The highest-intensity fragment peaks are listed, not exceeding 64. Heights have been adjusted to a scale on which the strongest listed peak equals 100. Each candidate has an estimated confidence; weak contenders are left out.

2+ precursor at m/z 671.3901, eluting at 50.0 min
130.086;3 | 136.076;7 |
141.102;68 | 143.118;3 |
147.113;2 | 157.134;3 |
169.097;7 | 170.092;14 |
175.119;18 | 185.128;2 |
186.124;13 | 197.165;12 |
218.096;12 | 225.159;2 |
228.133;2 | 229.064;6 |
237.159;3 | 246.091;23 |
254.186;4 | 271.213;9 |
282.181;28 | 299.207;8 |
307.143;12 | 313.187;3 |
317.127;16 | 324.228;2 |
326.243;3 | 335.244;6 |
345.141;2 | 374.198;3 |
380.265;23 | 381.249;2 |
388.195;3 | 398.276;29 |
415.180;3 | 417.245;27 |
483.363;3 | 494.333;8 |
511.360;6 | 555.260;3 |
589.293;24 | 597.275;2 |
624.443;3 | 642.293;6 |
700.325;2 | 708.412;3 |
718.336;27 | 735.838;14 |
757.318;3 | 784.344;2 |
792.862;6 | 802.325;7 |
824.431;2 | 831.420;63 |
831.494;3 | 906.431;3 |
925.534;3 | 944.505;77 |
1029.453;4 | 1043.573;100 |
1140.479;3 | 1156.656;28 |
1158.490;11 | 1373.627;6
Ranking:
* (+57.02)-KLVIIEGDLER - 80%
* K(+57.02)LVIIEGDLER - 10%
Positional isomers that this scan does not fully resolve.
What each peak is (top candidate):
130.086;3 <n/a> | 136.076;7 <n/a> |
141.102;68 <n/a> | 143.118;3 <n/a> |
147.113;2 <n/a> | 157.134;3 <n/a> |
169.097;7 <n/a> | 170.092;14 <n/a> |
175.119;18 <y1+> | 185.128;2 <n/a> |
186.124;13 <b1+> | 197.165;12 <n/a> |
218.096;12 <n/a> | 225.159;2 <n/a> |
228.133;2 <n/a> | 229.064;6 <n/a> |
237.159;3 <n/a> | 246.091;23 <n/a> |
254.186;4 <n/a> | 271.213;9 <a2+> |
282.181;28 <b2-NH3+> | 299.207;8 <b2+> |
307.143;12 <n/a> | 313.187;3 <n/a> |
317.127;16 <n/a> | 324.228;2 <n/a> |
326.243;3 <int(LVI)> | 335.244;6 <n/a> |
345.141;2 <n/a> | 374.198;3 <n/a> |
380.265;23 <b3-H2O+> | 381.249;2 <b3-NH3+> |
388.195;3 <n/a> | 398.276;29 <b3+> |
415.180;3 <int(IEGD)> | 417.245;27 <y3+> |
483.363;3 <a4+> | 494.333;8 <b4-NH3+> |
511.360;6 <b4+> | 555.260;3 <n/a> |
589.293;24 <y5+> | 597.275;2 <n/a> |
624.443;3 <b5+> | 642.293;6 <n/a> |
700.325;2 <y6-H2O+> | 708.412;3 <n/a> |
718.336;27 <y6+> | 735.838;14 <n/a> |
757.318;3 <n/a> | 784.344;2 <n/a> |
792.862;6 <n/a> | 802.325;7 <n/a> |
824.431;2 <n/a> | 831.420;63 <y7+> |
831.494;3 <n/a> | 906.431;3 <n/a> |
925.534;3 <b8+> | 944.505;77 <y8+> |
1029.453;4 <n/a> | 1043.573;100 <y9+> |
1140.479;3 <n/a> | 1156.656;28 <y10+> |
1158.490;11 <n/a> | 1373.627;6 <n/a>

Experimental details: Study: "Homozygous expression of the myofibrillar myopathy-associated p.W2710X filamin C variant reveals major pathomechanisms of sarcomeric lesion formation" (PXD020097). The sample under study is from Mus musculus. The sample: material: soleus muscle fiber sarcoplasm, laser-microdissected; extract: tryptic digest. The proteins had been digested by trypsin. Mass spectrometer used: Q Exactive.